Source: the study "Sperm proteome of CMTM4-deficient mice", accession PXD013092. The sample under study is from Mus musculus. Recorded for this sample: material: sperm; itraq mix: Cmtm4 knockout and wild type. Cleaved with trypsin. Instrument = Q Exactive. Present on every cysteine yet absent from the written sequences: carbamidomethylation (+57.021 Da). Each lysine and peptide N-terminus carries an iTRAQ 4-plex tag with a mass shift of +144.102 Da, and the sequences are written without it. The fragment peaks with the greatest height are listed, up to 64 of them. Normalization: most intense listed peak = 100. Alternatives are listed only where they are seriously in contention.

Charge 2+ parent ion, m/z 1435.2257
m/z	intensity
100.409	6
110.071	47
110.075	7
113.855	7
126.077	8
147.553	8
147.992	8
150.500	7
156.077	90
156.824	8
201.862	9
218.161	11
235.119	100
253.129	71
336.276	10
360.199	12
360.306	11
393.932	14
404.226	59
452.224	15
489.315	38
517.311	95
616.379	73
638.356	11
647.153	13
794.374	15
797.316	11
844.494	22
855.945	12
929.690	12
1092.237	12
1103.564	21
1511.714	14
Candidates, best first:
1. TTGIVLDSGDGVTHNVPIYEGYALPH, 0.90
Modifications: only the fixed ones
Formula: C126[13C]3H197N32[15N]O41
Error: -1.6 ppm
Bonds covered: 8 of 25
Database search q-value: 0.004
Observed mass: 2868.437 Da
Stretches of unproven order: T1-G3, L6-D7, S8-D10, G11-V16, P17-L24
Fragment matches: y1+ 156.077, y2+ 253.129, b3+ 404.226, b4+ 517.311, b5+ 616.379, b7+ 844.494, b10+ 1103.564, b16++ 855.945, y2-H2O+ 235.119, a1+ 218.161, a4+ 489.315, internal-VTHN 452.224, Imm-H 110.071